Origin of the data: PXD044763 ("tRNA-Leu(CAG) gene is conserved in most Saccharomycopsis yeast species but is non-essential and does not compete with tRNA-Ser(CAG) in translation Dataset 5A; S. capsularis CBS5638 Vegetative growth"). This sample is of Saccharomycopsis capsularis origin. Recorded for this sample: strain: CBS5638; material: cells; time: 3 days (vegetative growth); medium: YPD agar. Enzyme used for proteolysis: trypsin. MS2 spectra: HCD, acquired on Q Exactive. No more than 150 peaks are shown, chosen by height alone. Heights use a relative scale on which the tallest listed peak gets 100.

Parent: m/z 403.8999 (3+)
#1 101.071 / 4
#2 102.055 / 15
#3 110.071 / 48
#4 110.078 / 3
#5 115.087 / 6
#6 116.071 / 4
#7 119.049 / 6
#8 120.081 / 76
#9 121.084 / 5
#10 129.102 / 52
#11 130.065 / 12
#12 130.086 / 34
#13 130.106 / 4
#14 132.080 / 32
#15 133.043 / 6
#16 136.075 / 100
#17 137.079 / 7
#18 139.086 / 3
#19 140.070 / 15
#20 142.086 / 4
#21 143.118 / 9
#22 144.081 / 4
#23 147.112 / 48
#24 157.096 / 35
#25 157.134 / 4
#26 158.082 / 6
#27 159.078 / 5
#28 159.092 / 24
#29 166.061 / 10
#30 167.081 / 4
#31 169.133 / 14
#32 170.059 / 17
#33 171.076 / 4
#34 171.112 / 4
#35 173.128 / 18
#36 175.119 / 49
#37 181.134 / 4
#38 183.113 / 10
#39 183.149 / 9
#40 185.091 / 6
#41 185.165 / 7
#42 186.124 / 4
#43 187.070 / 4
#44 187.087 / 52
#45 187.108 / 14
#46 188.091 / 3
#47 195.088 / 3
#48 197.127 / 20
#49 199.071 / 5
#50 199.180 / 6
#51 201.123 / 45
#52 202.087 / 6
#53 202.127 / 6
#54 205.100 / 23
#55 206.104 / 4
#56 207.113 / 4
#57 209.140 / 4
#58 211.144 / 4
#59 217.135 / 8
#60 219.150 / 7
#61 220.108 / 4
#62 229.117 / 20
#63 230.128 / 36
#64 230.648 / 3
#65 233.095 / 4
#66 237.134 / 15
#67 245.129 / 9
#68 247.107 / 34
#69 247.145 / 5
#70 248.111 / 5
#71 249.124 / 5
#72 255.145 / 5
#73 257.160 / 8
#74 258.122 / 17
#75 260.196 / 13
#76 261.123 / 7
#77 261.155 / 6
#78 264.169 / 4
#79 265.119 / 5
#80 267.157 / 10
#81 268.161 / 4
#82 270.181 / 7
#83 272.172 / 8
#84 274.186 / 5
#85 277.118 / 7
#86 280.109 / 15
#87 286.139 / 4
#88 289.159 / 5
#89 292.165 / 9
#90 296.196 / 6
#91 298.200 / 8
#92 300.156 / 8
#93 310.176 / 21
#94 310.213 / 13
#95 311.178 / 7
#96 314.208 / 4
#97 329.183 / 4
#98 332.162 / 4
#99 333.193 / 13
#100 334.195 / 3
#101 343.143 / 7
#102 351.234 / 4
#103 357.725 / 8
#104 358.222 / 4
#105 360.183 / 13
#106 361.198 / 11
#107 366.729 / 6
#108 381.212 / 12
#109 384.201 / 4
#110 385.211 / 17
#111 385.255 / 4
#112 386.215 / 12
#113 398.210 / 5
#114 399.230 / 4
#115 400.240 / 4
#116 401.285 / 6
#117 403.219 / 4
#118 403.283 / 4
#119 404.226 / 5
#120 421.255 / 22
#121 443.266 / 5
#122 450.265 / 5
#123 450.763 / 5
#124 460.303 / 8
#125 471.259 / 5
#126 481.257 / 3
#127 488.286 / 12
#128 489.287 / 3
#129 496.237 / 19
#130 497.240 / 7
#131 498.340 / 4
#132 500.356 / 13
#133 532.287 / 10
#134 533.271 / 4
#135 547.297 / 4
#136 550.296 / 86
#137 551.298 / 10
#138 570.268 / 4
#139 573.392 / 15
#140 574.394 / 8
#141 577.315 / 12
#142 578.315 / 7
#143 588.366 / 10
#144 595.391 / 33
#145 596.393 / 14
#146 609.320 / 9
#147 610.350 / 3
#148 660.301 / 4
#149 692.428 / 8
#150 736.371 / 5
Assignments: 147.112 is y1 +K, 310.176 is y2 +Y, 381.212 is y3 +A, 496.237 is y4 +D, 609.320 is y5 +L, 292.165 is b2 +KY, 488.286 is b4 +PV, 357.725 is b6 2+ +LL, 532.287 is b9 2+ +DAY, 129.102 is y1-H2O, 130.086 is y1-NH3, 471.259 is b4-NH3, 264.169 is a2, 136.075 is imm(Y), 130.106 is y1-H2O 13C, 137.079 is imm(Y) 13C, 311.178 is y2 13C, 489.287 is b4 13C, 497.240 is y4 13C
Proposed sequence: KYPVLLDAYK (0.99)
Mods: none; Calculated monoisotopic mass: 1208.6805 Da; Precursor mass error: -2.2 ppm; Share of listed intensity explained: 21%; Protein: Imh1 protein (DASC09_024100, A0AAV5QKP7); Location: 176-185